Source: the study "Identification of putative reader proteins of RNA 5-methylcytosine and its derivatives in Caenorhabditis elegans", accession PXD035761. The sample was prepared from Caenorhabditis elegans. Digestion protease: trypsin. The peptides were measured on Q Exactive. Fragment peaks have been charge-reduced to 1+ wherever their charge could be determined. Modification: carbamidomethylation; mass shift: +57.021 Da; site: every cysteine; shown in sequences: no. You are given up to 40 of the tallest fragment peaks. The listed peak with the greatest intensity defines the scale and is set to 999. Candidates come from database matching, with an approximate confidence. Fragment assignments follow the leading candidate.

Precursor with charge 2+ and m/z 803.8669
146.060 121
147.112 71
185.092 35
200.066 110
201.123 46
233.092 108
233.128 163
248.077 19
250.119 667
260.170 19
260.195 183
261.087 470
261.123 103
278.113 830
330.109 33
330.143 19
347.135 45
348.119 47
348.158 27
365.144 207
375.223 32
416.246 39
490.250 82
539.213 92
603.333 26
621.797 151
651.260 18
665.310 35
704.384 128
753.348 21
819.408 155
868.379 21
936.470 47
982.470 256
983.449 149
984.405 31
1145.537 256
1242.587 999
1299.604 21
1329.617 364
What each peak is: y1 +K at 147.112; y2 +L at 260.195; y3 +D at 375.223; y4 +D at 490.250; y5 +I at 603.333; y6 +T at 704.384; y7 +N(deam) at 819.408; y8 +Y at 982.470; y9 +Y at 1145.537; y10 +P at 1242.587; y10^2 at 621.797; y11 +S at 1329.617; y11^2 at 665.310; b2 +NY at 278.113; b3 +S at 365.144; b2-NH3 at 261.087; b3-H2O at 347.135; b3-NH3 at 348.119; a2 at 250.119; int(SP) at 185.092; int(PY-CO) at 233.128; int(PY) at 261.123; int(PYYN(deam)) at 539.213; int(PYYN(deam)TI) at 753.348
Top hit: NYSPYYN(deam)TIDDLK (prob. 99%)
Precursor mass error: -0.4 ppm | Intensity explained: 87% | Backbone bonds with an ion: 11 of 12 | Measured neutral mass: 1605.719 Da